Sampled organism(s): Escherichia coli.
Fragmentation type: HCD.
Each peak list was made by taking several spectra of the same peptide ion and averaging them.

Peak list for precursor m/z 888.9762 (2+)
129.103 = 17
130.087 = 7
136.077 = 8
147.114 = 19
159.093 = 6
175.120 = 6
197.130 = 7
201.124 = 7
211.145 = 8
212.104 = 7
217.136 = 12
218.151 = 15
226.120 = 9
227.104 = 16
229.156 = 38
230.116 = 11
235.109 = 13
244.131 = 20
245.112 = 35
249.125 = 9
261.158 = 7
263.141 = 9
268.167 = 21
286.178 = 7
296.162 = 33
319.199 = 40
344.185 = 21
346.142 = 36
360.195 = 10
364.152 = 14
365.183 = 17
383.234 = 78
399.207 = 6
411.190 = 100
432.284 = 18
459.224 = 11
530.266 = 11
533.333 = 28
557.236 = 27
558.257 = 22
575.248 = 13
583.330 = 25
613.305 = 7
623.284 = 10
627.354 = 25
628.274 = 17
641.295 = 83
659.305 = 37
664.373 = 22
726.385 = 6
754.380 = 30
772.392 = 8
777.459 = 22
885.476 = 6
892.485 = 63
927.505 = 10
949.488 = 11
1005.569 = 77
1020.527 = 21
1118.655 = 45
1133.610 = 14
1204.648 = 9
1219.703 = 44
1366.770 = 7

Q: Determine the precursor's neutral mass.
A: 1775.938 Da, where the mass equals 2 times (m/z − 1.00728).

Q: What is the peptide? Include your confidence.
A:
  Q[Gln->pyro-Glu]AIDFTLLDLMTLTAK [0.99]

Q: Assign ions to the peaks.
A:
y1-H2O 129.103
y1-NH3 130.087
y1 147.114
y2-NH3 201.124
y2 218.151
FT internal 249.125
a3 268.167
LTA internal 286.178
b3 296.162
y3 319.199
DFT-H2O internal 346.142
DFT internal 364.152
b4 411.190
y4 432.284
a5 530.266
y5 533.333
b5 558.257
b6-H2O 641.295
b6 659.305
y6 664.373
b7-H2O 754.380
b7 772.392
y7 777.459
b8 885.476
y8 892.485
y9 1005.569
y10 1118.655
y11 1219.703
y12 1366.770

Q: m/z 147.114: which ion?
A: m/z: 147.114 | Ion: y1 | Description: the last residue (K), charge 1+

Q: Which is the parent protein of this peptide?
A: PEP-dependent dihydroxyacetone kinase, phosphoryl donor subunit DhaM (dhaM, P37349), residues 287 to 302.

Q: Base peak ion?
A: The ion b4 accounts for m/z 411.190: the first 4 residues (QAID), charge 1+.